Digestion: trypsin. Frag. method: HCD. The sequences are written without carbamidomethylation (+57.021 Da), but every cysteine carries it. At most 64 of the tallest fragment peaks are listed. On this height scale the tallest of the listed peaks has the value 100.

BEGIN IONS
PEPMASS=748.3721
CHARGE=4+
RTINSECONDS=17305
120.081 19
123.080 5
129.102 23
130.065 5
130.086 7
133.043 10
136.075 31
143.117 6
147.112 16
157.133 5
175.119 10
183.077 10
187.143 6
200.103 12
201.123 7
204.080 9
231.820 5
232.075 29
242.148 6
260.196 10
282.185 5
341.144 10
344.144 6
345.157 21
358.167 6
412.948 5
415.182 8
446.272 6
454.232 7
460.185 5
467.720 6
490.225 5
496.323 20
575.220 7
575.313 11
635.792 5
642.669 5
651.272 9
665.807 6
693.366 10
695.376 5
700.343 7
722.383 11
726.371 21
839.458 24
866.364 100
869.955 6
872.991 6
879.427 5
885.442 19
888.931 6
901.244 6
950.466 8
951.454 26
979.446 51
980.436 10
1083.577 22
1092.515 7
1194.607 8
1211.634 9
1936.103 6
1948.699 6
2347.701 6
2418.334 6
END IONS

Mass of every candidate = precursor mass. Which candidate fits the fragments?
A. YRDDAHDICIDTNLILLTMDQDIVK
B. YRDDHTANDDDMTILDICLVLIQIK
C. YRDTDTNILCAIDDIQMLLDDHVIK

YRDTDTNILCAIDDIQMLLDDHVIK, candidate C.

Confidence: 0.99
Explained peaks: 129.102 (y(1)-H2O+), 130.086 (y(1)-NH3+), 133.043 (Imm-C(cam)), 136.075 (Imm-Y), 147.112 (y(1)+), 204.080 (CA-CO internal), 232.075 (CA internal), 242.148 (IQ internal), 260.196 (y(2)+), 344.144 (IDD internal), 345.157 (LCA internal), 415.182 (AIDD internal), 460.185 (CAID internal), 490.225 (b(8)++), 496.323 (y(4)+), 651.272 (b(5)+), 726.371 (y(6)+), 839.458 (y(7)+), 866.364 (b(7)+), 869.955 (y(15)++), 951.454 (a(8)+), 979.446 (b(8)+), 1083.577 (y(9)+), 1092.515 (b(9)+), 1194.607 (y(10)-NH3+), 1211.634 (y(10)+)